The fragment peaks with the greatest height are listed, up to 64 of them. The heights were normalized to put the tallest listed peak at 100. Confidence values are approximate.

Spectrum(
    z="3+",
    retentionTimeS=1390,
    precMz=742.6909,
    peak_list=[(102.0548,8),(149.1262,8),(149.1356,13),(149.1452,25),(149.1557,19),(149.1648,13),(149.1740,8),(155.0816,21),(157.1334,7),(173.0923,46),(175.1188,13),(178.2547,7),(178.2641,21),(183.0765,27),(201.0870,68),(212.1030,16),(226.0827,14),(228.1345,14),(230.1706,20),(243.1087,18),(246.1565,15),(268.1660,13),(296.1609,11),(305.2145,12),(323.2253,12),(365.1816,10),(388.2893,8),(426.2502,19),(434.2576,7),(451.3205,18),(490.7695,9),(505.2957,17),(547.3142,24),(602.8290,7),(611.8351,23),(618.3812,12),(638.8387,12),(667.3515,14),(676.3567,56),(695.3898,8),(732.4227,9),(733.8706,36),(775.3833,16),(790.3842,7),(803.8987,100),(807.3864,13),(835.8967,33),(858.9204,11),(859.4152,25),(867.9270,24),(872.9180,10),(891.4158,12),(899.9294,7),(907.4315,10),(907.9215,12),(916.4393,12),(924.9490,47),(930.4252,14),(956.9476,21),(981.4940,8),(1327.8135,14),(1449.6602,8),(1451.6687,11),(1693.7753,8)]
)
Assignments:
mz,ion
451.32,y1 +K[+304.2071]
695.39,y3 +DE
426.25,y4²⁺ +R
490.77,y5²⁺ +E
547.31,y6²⁺ +L
611.84,y7²⁺ +E
676.36,y8²⁺ +E
733.87,y9²⁺ +D
807.39,y10²⁺ +M[+15.9949]
835.90,y11²⁺ +G
899.93,y12²⁺ +Q
956.95,y13²⁺ +N
201.09,b2 +EA
602.83,y7-H2O²⁺
667.35,y8-H2O²⁺
775.38,y10-CH4SO²⁺
803.90,y11-CH4SO²⁺
867.93,y12-CH4SO²⁺
891.42,y12-NH3²⁺
924.95,y13-CH4SO²⁺
183.08,b2-H2O
296.16,b3-H2O
102.05,a1
173.09,a2
305.21,intact tag
Ranked matches:
- EAINQGM[+15.9949]DEELERDEK[+304.2071]: almost certain, 99%
Modifications: oxidation on M7 and a TMTpro tag on K16; Precursor mass error: +3.0 ppm; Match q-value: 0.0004; Source protein: Pyruvate dehydrogenase E1 component subunit beta, mitochondrial (Pdhb, Q9D051); Position in protein: 37-52; Species: Mus musculus; Precursor neutral mass: 2225.051 Da

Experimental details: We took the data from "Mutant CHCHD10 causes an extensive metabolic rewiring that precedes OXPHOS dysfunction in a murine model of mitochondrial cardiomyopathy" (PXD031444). The sample was prepared from Mus musculus. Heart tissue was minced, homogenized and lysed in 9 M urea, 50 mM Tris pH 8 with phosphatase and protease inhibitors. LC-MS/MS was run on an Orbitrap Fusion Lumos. Conditions of this sample: material: heart. Proteins were digested with trypsin. Data were collected with HCD fragmentation on Orbitrap Fusion Lumos.